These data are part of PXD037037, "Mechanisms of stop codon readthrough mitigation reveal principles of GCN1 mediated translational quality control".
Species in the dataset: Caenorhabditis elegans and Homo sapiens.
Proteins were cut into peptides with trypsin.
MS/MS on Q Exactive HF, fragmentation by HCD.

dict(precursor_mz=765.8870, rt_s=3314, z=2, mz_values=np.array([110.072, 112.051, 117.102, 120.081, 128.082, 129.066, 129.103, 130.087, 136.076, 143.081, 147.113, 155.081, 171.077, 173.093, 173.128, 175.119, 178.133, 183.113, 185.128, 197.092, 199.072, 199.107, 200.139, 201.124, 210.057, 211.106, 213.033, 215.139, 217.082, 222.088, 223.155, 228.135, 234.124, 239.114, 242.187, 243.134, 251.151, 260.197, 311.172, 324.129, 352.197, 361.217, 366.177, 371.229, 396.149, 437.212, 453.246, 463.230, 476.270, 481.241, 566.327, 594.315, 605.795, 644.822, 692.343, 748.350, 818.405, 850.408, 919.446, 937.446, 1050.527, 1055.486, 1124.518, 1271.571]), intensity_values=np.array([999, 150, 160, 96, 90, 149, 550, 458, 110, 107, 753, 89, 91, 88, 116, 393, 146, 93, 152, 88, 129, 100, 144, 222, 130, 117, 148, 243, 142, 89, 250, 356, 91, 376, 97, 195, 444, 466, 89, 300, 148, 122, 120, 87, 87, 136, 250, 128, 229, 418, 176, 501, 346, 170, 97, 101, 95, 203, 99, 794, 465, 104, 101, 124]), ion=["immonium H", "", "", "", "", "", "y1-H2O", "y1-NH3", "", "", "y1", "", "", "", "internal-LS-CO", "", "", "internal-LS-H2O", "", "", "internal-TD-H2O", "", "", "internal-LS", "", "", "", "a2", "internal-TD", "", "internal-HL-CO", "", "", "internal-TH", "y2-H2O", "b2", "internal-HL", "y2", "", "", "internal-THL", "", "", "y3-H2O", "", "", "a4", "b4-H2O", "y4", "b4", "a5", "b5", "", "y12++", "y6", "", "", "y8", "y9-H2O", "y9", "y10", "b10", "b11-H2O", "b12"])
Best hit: LETHLSGTTDSELK
ID confidence: 0.99
Precursor error: +1.4 ppm
Bond coverage: 8 of 13
Protein: Transcellular chaperone signaling (X)cross tissue (txt-6, B1GRJ8)
Location: 106-119
Taxon: Caenorhabditis elegans
Observed mass: 1529.759 Da
Residues the ladder does not order: L1-E2, T3-H4, G7-T8, T9-D10, S11-E12